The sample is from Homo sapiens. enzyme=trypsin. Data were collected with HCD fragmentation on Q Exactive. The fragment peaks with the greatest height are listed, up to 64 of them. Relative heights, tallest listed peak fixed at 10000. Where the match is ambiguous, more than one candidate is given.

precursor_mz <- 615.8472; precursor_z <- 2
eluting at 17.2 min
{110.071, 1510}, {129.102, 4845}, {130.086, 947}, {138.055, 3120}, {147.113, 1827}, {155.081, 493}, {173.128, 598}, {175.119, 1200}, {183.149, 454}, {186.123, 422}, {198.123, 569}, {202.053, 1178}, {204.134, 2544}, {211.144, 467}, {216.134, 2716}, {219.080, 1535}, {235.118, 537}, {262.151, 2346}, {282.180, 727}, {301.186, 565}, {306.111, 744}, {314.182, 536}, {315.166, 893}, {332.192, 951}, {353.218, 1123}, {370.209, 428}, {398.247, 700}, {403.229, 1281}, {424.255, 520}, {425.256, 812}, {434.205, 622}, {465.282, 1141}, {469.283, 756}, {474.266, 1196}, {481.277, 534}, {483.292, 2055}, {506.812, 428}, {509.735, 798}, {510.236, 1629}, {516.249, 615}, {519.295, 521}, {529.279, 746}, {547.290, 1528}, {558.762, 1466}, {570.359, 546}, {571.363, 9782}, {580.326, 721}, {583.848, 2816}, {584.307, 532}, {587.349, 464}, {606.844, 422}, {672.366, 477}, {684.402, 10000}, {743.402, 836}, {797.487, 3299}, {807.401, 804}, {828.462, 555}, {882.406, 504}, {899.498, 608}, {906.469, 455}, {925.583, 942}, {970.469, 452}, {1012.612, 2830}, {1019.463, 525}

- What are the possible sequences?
  AM(ox)SKLPLAAQGK
Confidence: high

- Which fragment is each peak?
  y1+ (147.113); y2+ (204.134); y3+ (332.192); y4+ (403.229); y5+ (474.266); y6+ (587.349); y7+ (684.402); y8+ (797.487); y9+ (925.583); y10+ (1012.612); y10++ (506.812); y11++ (580.326); b2+ (219.080); b3+ (306.111); b4+ (434.205); b5+ (547.290); b8+ (828.462); b9+ (899.498); y1-H2O+ (129.102); y1-NH3+ (130.086); y2-H2O+ (186.123); y3-H2O+ (314.182); y3-NH3+ (315.166); b2-CH4SO+ (155.081); b5-CH4SO+ (483.292); b5-H2O+ (529.279); b7-H2O++ (370.209); a5+ (519.295); precursor-CH4SO++ (583.848); precursor-H2O++ (606.844); int. LP-CO (183.149); int. SK-H2O (198.123); int. LP (211.144); int. SK (216.134); int. PLA (282.180); int. PLAA (353.218); int. PLAAQ (481.277)

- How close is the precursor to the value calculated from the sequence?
  The calculated m/z comes out at 615.8474, for an error of -0.3 ppm.

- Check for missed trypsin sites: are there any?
  1; cleavage was missed after K4.

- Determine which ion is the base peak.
  Ion: y7+. m/z: 684.402. Corresponds to the last 7 residues (PLAAQGK), charge 1+.

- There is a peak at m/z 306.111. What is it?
  The ion at m/z 306.111 is b3+, corresponding to the first 3 residues (AMS), charge 1+.